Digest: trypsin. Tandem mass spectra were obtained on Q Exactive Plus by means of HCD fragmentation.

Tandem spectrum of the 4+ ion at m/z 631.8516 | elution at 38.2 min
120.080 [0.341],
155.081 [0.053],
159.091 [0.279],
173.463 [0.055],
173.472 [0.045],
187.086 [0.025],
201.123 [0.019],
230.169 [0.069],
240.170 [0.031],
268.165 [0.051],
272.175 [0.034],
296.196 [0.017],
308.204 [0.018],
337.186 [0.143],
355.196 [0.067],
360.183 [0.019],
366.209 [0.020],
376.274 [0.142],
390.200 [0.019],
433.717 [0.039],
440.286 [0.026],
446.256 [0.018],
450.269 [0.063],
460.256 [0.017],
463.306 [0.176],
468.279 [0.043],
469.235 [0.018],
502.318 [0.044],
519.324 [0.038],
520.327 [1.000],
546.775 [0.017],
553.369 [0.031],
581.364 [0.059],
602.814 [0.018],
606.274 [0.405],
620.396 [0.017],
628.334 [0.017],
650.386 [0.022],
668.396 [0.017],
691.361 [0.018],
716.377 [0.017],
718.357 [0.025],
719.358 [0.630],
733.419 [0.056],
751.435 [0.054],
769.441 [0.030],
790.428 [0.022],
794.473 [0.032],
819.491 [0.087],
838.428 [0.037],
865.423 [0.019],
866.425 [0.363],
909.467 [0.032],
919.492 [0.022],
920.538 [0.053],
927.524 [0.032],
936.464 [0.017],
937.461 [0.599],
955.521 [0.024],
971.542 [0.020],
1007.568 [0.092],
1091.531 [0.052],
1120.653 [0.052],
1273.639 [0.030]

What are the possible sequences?
  [+229.1629]-C[+57.0215]TDIFAPGLSILSTWIGSK[+229.1629] 99%

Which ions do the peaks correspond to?
120.080 immonium F, 155.081 int(PG), 159.091 immonium W, 201.123 int(LS), 230.169 cleaved tag, 268.165 int(PGL), 308.204 y4-H2O++, 355.196 int(PGLS), 376.274 y1, 390.200 b1, 463.306 y2, 468.279 int(PGLSI), 502.318 y3-H2O, 520.327 y3, 581.364 int(PGLSIL), 606.274 b3, 691.361 a4, 719.358 b4, 794.473 y13++, 819.491 y5, 838.428 a5, 866.425 b5, 909.467 a6, 920.538 y6, 937.461 b6, 1007.568 y7, 1091.531 b8, 1120.653 y8, 1273.639 b10-H2O

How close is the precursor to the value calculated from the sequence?
The error is -1.6 ppm, given a calculated m/z of 631.8526.